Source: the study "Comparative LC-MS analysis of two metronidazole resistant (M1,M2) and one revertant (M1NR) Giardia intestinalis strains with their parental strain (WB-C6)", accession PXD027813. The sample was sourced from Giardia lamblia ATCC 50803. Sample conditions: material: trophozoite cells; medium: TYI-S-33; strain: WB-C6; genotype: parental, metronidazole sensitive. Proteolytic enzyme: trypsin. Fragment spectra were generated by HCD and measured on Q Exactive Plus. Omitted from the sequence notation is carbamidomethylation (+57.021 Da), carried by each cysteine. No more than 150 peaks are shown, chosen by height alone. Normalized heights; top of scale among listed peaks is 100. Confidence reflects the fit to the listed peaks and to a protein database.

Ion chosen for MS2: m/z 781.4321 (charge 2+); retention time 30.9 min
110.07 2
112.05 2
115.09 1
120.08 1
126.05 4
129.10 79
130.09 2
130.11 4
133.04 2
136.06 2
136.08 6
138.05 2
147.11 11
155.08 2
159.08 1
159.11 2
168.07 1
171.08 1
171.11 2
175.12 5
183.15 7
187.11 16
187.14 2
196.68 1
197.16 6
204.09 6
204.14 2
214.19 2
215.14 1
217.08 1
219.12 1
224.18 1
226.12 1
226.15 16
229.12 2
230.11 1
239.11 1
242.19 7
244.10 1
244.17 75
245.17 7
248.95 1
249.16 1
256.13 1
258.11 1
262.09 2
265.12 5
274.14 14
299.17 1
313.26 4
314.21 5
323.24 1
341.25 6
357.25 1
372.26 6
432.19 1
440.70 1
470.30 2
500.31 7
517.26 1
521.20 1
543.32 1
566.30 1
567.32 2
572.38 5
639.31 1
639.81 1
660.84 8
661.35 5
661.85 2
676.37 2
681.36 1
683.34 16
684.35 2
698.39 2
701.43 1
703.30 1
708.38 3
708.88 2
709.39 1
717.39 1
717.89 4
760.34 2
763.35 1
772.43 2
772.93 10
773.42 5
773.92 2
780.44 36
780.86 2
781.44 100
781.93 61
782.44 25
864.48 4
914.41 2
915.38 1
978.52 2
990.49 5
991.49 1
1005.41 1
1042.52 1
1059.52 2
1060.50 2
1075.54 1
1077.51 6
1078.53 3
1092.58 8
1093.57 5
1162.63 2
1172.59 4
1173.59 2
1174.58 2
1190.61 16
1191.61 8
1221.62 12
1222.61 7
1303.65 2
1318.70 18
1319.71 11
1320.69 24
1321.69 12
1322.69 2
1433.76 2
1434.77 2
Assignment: KIVENNYESLKPK
Posterior probability: 0.99
Lower-ranked matches: -
Formula: C70H116N18O22 | Precursor mass error: -1.0 ppm | Intensity explained: 71% | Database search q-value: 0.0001 | Species: Giardia intestinalis | Precursor neutral mass: 1560.850 Da
Marked peaks: 129.10: y1-H2O; 130.09: y1-NH3; 130.11: y1-H2O isotope; 136.08: Imm-Y; 147.11: y1; 214.19: a2; 217.08: internal ES; 224.18: b2-H2O; 226.15: y2-H2O; 229.12: internal VE; 242.19: b2; 244.17: y2; 245.17: y2 isotope; 313.26: a3; 323.24: b3-H2O; 341.25: b3; 372.26: y3; 470.30: b4; 521.20: internal ENNY; 567.32: b5-NH3; 572.38: y5; 660.84: y11^2+; 661.35: y11^2+ isotope; 661.85: y11^2+ 2nd isotope; 681.36: b6-NH3; 698.39: b6; 701.43: y6; 708.38: b12^2+; 717.39: y12^2+; 772.43: precursor-H2O^2+; 772.93: precursor-NH3^2+; 781.44: precursor^2+; 781.93: precursor^2+ isotope; 864.48: y7; 978.52: y8; 990.49: b8; 991.49: b8 isotope; 1059.52: b9-H2O; 1060.50: b9-NH3; 1075.54: y9-NH3; 1077.51: b9; 1092.58: y9; 1093.57: y9 isotope; 1172.59: b10-H2O; 1173.59: b10-H2O isotope; 1190.61: b10; 1191.61: b10 isotope; 1221.62: y10; 1222.61: y10 isotope; 1303.65: y11-NH3; 1318.70: b11; 1319.71: b11 isotope; 1320.69: y11; 1321.69: y11 isotope; 1322.69: y11 2nd isotope; 1433.76: y12; 1434.77: y12 isotope